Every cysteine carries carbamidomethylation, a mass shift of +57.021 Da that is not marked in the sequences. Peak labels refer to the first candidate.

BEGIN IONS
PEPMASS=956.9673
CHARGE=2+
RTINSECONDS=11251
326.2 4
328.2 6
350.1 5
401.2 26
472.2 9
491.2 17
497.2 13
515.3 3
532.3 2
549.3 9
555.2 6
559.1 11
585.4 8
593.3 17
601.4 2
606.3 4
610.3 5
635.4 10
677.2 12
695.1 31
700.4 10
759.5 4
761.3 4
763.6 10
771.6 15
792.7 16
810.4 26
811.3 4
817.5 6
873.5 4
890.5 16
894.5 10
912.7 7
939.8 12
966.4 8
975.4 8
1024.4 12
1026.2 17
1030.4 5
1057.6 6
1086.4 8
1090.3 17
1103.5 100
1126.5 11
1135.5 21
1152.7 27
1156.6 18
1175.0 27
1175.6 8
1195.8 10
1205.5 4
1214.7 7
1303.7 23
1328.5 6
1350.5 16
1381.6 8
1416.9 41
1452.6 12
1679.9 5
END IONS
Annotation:
- 350.1: y_3 +TDD
- 497.2: y_4 +F
- 610.3: y_5 +L
- 810.4: y_7 +AE
- 1024.4: y_9 +TI
- 1152.7: y_10 +Q
- 328.2: b_3 +VID
- 761.3: b_7
- 1103.5: b_10 +QTI
- 1303.7: b_12 +AE
- 1416.9: b_13 +L
- 1135.5: y_10-NH3
- 1205.5: y_11-H2O
- 1086.4: b_10-NH3
- 1156.6: b_11-H2O
- 811.3: y_7 M+1
Sequence: VIDAQYAQTIAELFTDD
Certainty: 99%
Next best: nothing close
Modified residues: none; Chemical formula: C85H129N19O31; Mass error: +5.2 ppm; Bonds covered: 7 of 16; Order not fixed by the main ion series: V1-D3, A4-A7, T9-I10, A11-E12, T15-D17

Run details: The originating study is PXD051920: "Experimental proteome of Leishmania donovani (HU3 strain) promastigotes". The sample originates from Leishmania donovani. Deep proteome profiling of Leishmania donovani HU3 promastigotes used for proteogenomic re-annotation of the genome, including new protein-coding genes, N-terminal extensions and post-translational modifications. A single cultured sample was digested by different procedures (S-Trap or in-gel, trypsin or chymotrypsin) and analysed by LC-MS/MS; there are no experimental groups. Experimental condition: strain: HU3; material: promastigote cells; time: mid-logarithmic growth phase; medium: RPMI with 10% fetal bovine serum and hemin. Digestion was done with trypsin. Measurements were performed with LTQ Orbitrap Velos as the instrument. Expect fragment mass errors of up to 0.5 m/z.